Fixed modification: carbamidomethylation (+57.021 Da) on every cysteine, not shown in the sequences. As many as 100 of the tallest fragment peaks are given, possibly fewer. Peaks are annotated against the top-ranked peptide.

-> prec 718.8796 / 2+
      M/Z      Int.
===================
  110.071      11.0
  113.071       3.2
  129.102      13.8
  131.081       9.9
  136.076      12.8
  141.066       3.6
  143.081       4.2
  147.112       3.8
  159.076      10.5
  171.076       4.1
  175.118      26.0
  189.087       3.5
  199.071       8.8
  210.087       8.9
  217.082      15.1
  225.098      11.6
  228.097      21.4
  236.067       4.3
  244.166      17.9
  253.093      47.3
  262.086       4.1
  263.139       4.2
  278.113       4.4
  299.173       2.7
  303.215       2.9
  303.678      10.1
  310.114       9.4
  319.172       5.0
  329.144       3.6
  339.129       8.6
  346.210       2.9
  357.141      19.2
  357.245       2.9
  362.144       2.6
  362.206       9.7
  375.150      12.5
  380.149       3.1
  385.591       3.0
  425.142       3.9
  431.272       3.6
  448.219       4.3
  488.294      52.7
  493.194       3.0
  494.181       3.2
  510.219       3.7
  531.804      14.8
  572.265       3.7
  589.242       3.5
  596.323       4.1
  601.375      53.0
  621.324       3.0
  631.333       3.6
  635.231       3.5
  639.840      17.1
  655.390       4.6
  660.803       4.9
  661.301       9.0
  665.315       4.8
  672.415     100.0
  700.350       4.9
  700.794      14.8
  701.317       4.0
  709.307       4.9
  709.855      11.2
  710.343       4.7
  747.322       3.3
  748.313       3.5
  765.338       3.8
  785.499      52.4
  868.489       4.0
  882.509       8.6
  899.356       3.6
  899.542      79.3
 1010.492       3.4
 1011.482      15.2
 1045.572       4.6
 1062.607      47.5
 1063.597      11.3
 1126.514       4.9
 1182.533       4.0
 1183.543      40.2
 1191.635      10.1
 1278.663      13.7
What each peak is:
175.118,y1 +R
303.215,y2 +K
431.272,y3 +Q
488.294,y4 +G
601.375,y5 +L
672.415,y6 +A
785.499,y7 +L
899.542,y8 +N
1062.607,y9 +Y
531.804,y9++
1191.635,y10 +E
596.323,y10++
1278.663,y11 +S
639.840,y11++
159.076,b2 +GT
375.150,b4 +SE
765.338,b7 +YNL
655.390,y6-NH3
882.509,y8-NH3
1045.572,y9-NH3
631.333,y11-NH3++
141.066,b2-H2O
228.097,b3-H2O
357.141,b4-H2O
635.231,b6-NH3
747.322,b7-H2O
748.313,b7-NH3
131.081,a2
171.076,TS-H2O internal
189.087,TS internal
199.071,SE-H2O internal
217.082,SE internal
278.113,YN internal
299.173,NLA internal
136.076,imm. Y
Best hit: GTSEYNLALGQKR
Estimated confidence: 0.99
Other contenders: n/a
Elemental formula: C61H101N19O21 | Calculated monoisotopic mass: 1435.7419 Da | Precursor mass error: +1.9 ppm | Matched intensity: 63% | Bonds covered: 11 of 12 | Order not fixed by the main ion series: G1-T2
Likely also present: DHGDSFNTLESGR, charge 2, m/z 717.82; its peaks: b2 253.093, b3 310.114, y3 319.172, b4 425.142, y9 1010.492, y11 1182.533

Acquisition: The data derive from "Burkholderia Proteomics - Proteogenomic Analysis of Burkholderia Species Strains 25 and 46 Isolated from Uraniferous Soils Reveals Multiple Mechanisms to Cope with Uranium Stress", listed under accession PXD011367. The sample originates from Burkholderia sp. H5.7(2011). Recorded for this sample: strain: SRS-46; genome: SAMN08567954; material: cells; treatment: uranyl nitrate; dose: 1000 µM uranium; time: 1 day; medium: 4 M medium with 0.04% yeast extract. The sample was digested using trypsin. Spectrometer: Q Exactive.